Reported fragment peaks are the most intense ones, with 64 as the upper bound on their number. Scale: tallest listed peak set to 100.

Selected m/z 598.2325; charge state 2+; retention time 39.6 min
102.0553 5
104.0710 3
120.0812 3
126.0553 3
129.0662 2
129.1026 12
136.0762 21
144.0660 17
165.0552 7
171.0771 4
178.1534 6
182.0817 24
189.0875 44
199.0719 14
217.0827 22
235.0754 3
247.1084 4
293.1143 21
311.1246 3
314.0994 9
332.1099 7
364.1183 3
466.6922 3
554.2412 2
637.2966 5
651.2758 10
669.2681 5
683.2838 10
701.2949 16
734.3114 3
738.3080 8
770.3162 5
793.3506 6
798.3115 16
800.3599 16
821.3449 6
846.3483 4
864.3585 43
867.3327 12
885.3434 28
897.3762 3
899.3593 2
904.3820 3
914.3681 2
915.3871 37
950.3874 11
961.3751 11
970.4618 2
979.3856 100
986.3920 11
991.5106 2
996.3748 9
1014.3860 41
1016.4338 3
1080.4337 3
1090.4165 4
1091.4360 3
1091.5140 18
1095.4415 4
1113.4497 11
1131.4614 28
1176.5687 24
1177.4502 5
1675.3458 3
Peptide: DTDYRSM(+15.99)EY
Probability correct: 99%
Mods: oxidation on M7 | Calculated mass: 1194.4499 Da | Mass error: +0.4 ppm | Intensity explained: 73% | Bonds covered: 8 of 8 | Protein match: RNA-binding protein 6 (RBM6, P78332) | Species: Homo sapiens | Precursor neutral mass: 1194.450 Da
Marked peaks: E immonium 102.0553 | Y immonium 136.0762 | y1 182.0817 | a2 189.0875 | b2-18 199.0719 | b2 217.0827 | int SM(+15.99) 235.0754 | y2-18 293.1143 | y2 311.1246 | b3-18 314.0994 | b3 332.1099 | int SM(+15.99)E 364.1183 | int YRSM(+15.99) 554.2412 | y5-64 637.2966 | b5 651.2758 | y5-18 683.2838 | y5 701.2949 | b6 738.3080 | y6-64 800.3599 | b7-64 821.3449 | y6-18 846.3483 | y6 864.3585 | b7-18 867.3327 | b7 885.3434 | y7-64 915.3871 | b8-64 950.3874 | y7-18 961.3751 | y7 979.3856 | a8 986.3920 | b8-18 996.3748 | b8 1014.3860 | y8-64 1016.4338 | y8 1080.4337

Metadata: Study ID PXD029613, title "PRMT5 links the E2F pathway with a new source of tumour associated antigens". Sample from Homo sapiens. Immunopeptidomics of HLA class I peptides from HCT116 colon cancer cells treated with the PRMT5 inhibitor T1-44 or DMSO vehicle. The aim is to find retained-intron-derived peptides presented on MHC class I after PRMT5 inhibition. The sample: strain: HCT116; material: colon cancer cells. The experiment did not involve protease digestion of the sample. The peptides were measured on Orbitrap Fusion Lumos.